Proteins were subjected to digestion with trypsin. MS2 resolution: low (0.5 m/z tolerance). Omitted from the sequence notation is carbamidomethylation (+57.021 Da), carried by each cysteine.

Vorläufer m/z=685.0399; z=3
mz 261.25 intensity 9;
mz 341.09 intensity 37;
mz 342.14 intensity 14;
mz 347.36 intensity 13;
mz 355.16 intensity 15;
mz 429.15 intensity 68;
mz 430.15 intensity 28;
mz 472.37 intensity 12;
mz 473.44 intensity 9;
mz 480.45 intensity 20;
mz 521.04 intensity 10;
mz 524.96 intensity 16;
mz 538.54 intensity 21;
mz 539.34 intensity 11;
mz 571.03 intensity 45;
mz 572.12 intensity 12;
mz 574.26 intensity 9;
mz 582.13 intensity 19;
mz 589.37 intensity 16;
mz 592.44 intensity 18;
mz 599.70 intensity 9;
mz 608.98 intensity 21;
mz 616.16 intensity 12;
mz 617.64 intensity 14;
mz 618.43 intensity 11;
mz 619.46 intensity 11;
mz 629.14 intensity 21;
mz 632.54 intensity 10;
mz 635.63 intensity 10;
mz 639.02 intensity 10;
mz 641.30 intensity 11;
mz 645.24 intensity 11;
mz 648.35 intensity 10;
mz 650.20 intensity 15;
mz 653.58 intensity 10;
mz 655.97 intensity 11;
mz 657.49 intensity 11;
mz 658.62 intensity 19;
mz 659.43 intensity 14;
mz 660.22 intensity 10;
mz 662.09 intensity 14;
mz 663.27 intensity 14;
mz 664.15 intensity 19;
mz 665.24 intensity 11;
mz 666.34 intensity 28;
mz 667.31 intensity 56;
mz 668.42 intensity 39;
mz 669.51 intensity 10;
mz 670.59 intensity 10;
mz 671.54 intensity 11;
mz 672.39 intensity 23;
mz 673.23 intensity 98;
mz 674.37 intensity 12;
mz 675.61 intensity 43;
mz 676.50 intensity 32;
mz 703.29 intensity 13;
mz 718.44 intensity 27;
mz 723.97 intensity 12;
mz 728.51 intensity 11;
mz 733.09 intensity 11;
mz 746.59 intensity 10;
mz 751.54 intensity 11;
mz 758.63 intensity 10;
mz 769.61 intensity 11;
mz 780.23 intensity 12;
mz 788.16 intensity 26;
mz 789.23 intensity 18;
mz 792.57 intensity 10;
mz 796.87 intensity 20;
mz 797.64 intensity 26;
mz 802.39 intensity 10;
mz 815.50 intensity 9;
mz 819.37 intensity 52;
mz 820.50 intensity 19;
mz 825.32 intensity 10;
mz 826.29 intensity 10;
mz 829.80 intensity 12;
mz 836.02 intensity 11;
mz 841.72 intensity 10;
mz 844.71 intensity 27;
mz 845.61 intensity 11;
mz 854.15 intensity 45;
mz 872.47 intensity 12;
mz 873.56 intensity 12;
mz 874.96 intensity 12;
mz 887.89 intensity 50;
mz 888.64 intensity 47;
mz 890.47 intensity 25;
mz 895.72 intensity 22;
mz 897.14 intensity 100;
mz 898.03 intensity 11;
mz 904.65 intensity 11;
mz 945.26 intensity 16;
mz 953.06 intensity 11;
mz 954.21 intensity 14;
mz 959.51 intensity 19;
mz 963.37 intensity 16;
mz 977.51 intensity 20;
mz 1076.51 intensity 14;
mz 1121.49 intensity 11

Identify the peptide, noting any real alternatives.
FLSLTDKSALSATEELSIK, probability 99%

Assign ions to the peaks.
y17^2+: 897.14
y7: 819.37
b16^2+: 854.15
y6: 718.44
y8: 890.47
y15^2+: 796.87
y9: 977.51
y7 iso1: 820.50
y5: 589.37
b9: 963.37
b10: 1076.51
y3: 347.36
b14^2+: 733.09
y14^2+: 746.59
b2: 261.25